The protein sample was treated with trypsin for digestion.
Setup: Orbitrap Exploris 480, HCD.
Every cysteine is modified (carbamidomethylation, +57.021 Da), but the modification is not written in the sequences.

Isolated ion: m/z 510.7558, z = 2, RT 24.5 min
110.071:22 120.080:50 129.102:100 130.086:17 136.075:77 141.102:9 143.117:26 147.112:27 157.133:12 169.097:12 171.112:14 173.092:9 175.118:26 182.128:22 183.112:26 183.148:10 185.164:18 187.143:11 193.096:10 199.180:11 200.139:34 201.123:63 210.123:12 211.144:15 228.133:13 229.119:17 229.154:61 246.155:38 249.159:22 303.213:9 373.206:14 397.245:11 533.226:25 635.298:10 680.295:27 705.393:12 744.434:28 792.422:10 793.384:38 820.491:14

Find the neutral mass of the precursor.
1019.497 Da. Working: subtract the proton mass 1.00728 from the m/z, then multiply by 2.

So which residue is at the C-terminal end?
R (arginine).

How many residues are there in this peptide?
Number of residues: 9.

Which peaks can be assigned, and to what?
imm F: 120.080
y1: 175.118
a2: 200.139
b2-H2O: 210.123
b2: 228.133
y2: 246.155
y5: 533.226
y6: 680.295
y7: 793.384

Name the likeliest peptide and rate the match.
QVLFGDDAR
Posterior probability: 90%

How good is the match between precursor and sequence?
Since the calculated m/z is 510.7591, the error works out to -6.4 ppm.

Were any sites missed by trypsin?
Zero missed sites.